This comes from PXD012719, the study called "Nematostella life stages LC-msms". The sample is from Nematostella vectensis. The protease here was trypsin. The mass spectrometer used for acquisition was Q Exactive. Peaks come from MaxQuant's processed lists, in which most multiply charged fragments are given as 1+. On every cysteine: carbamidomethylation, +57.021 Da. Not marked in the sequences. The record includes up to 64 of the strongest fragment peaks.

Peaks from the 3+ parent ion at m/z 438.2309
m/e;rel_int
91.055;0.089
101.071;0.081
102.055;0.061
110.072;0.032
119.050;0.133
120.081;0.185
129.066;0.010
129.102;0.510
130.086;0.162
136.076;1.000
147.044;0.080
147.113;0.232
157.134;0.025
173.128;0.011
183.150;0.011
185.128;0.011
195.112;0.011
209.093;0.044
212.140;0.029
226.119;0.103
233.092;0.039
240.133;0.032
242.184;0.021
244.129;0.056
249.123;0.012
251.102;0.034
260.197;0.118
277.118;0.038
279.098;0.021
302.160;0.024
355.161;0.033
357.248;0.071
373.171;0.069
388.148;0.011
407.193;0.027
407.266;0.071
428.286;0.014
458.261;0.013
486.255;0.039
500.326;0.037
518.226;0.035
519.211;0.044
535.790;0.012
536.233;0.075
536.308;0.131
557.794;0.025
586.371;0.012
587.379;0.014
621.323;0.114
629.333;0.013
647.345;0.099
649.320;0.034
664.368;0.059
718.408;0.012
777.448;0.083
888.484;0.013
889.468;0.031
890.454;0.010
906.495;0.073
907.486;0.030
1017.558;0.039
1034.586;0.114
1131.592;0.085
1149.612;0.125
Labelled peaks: y1 (147.113), y2 (260.197), y3 (407.266), y4 (536.308), y5 (664.368), y6 (777.448), y7 (906.495), y8 (1034.586), y9 (1149.612), b2 (279.098), b3 (407.193), b4 (536.233), b5 (649.320), y1-H2O (129.102), y1-NH3 (130.086), y2-H2O (242.184), y5-NH3 (647.345), y7-H2O (888.484), y7-NH3 (889.468), y8-NH3 (1017.558), b4-H2O (518.226), b4-NH3 (519.211), a2 (251.102), a5 (621.323), DK internal (244.129), EF-CO internal (249.123), EF internal (277.118), DKE-H2O internal (355.161), DKE internal (373.171), DKEI internal (486.255), immonium Q (101.071), immonium E (102.055), immonium F (120.081), immonium Y (136.076)
Sequence: YDKEIQEFLK (firm, 99%)
Modifications: none
Calculated monoisotopic mass: 1311.6711 Da
Mass error: -0.2 ppm
Explained intensity: 79%
Backbone bonds with an ion: 9 of 9
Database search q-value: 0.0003
From protein: Lipocalin/cytosolic fatty-acid binding domain-containing protein (NEMVEDRAFT_v1g170611, A7SH61)
Protein positions: 151-160
Organism: Nematostella vectensis